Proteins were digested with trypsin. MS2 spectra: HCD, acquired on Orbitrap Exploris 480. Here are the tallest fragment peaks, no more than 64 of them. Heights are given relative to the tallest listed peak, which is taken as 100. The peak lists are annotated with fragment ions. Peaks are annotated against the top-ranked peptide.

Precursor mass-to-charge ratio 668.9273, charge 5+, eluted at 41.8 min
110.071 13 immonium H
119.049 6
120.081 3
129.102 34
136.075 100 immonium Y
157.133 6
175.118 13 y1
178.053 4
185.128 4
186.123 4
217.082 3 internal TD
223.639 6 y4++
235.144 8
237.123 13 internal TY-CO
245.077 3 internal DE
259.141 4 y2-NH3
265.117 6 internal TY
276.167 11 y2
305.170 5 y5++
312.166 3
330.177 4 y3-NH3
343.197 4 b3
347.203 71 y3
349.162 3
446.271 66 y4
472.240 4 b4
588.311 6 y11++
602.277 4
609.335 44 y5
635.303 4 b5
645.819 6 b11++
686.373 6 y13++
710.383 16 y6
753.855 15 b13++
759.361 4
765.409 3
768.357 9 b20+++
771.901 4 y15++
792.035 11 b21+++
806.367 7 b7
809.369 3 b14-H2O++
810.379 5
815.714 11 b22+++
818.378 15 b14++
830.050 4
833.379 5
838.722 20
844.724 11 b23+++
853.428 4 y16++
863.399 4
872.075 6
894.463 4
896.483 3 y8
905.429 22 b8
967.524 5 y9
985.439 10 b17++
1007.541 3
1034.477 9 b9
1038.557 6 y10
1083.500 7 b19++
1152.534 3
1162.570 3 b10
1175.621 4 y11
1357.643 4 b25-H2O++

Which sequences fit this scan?
KVDEYGNVEKQTDEYGNPVHAASVTYVATR
P(correct): 0.99
Alternative assignments: none close

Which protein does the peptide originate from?
Dehydrin (GLYMA_09G185500, K7LEQ5, Glycine max), residues 41 to 70; it is shared, with other genes numbering 3.